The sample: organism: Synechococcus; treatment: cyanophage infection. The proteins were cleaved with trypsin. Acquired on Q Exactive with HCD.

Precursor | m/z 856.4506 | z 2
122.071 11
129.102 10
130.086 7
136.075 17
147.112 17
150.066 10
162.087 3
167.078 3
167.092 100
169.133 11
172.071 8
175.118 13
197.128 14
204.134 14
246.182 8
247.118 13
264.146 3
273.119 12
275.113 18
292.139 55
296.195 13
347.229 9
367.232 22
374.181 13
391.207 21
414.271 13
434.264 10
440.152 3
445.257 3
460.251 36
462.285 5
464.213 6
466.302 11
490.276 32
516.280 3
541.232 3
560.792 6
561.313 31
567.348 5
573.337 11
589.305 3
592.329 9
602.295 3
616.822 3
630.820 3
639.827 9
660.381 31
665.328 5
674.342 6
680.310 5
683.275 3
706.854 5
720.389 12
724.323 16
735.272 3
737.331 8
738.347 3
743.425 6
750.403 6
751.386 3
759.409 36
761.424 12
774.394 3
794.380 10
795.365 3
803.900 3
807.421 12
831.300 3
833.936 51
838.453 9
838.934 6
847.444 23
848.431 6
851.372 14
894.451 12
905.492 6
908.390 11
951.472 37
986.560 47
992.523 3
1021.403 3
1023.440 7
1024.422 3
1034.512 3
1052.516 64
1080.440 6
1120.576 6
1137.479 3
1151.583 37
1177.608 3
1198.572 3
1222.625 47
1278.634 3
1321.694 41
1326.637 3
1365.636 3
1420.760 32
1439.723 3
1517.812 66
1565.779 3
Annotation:
m/z 129.102: y1-18
m/z 130.086: y1-17
m/z 147.112: y1
m/z 167.092: a1
m/z 169.133: int. PV-28
m/z 197.128: int. PV
m/z 246.182: y2
m/z 264.146: a2
m/z 273.119: int. SGAG
m/z 292.139: b2
m/z 296.195: int. PVV
m/z 347.229: y3
m/z 367.232: int. PVVA
m/z 391.207: b3
m/z 434.264: y4
m/z 466.302: int. PVVAV
m/z 490.276: b4
m/z 560.792: b12(2+)
m/z 561.313: b5
m/z 567.348: int. PVVAVT
m/z 589.305: b13(2+)
m/z 592.329: y6
m/z 630.820: b14-18(2+)
m/z 639.827: b14(2+)
m/z 660.381: b6
m/z 674.342: b15-18(2+)
m/z 720.389: y8
m/z 743.425: b7-18
m/z 750.403: y17-18(2+)
m/z 759.409: y17(2+)
m/z 761.424: b7
m/z 774.394: b17-18(2+)
m/z 807.421: y9
m/z 847.444: prec-18(2+)
m/z 894.451: y10
m/z 905.492: b9
m/z 951.472: y11
m/z 992.523: b10
m/z 1034.512: y12-18
m/z 1052.516: y12
m/z 1120.576: b12
m/z 1151.583: y13
m/z 1177.608: b13
m/z 1222.625: y14
m/z 1278.634: b14
m/z 1321.694: y15
m/z 1420.760: y16
m/z 1517.812: y17
m/z 1565.779: b17
Matches:
* H[+57.0215]PVVAVTGSSGAGTSTVK (confidence 0.85)
* something else (confidence 0.15)
Elemental formula: C72H122N22O26
Precursor mass error: -2.0 ppm
Bond coverage: 16 of 17
Measured neutral mass: 1710.887 Da
Order not fixed by the main ion series: G11-A12